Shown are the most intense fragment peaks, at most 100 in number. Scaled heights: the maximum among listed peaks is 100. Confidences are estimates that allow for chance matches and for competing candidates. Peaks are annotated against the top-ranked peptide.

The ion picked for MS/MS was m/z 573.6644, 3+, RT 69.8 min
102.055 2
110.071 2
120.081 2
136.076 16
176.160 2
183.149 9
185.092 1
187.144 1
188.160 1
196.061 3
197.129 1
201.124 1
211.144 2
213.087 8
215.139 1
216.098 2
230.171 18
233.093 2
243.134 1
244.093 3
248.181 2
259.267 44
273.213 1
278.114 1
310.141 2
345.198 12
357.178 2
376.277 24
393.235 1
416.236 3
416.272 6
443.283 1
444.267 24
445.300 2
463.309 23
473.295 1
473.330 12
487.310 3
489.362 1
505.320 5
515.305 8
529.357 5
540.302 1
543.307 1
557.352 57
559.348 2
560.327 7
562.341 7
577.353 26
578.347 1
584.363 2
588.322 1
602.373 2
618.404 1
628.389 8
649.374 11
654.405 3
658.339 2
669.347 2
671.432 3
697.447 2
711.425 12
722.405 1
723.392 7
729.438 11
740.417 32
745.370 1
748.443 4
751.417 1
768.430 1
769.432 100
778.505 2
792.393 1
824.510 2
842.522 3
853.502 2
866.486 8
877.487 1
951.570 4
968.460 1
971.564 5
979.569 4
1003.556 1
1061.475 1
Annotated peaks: 376.277 -> y1 | 463.309 -> y2 | 577.353 -> y3 | 740.417 -> y4 | 853.502 -> y5 | 345.198 -> b1 | 444.267 -> b2 | 557.352 -> b3 | 654.405 -> b4 | 769.432 -> b5 | 866.486 -> b6 | 979.569 -> b7 | 445.300 -> y2-H2O | 559.348 -> y3-H2O | 560.327 -> y3-NH3 | 722.405 -> y4-H2O | 723.392 -> y4-NH3 | 751.417 -> b5-H2O | 416.272 -> a2 | 529.357 -> a3 | 951.570 -> a7 | 183.149 -> internal-LP-CO | 185.092 -> internal-PD-CO | 211.144 -> internal-LP | 213.087 -> internal-PD | 278.114 -> internal-YN | 310.141 -> internal-PDP | 136.076 -> Imm-Y | 230.171 -> intact tag
ID: (+229.16)-DVLPDPIYNSK(+229.16) [firm]
PTMs: a TMT 6/10/11-plex tag on the N-terminus and a TMT 6/10/11-plex tag on K11
Formula: C73[13C]8H129N15[15N]2O23
Calculated monoisotopic mass: 1717.9656 Da
Precursor mass error: +3.3 ppm
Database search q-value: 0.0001
Protein match: Small ribosomal subunit protein uS7 (rpsG, P21469)
Residues: 11-21
Taxon: Bacillus subtilis
Observed mass: 1717.971 Da
Stretches of unproven order: none

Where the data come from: Species sampled: Bacillus subtilis PY79. Recorded for this sample: strain: PY79; material: mature spores; extract: high pH reversed-phase peptide fraction; fraction: 3. Proteolytic enzyme: trypsin. What were the spectra measured on? Orbitrap Fusion.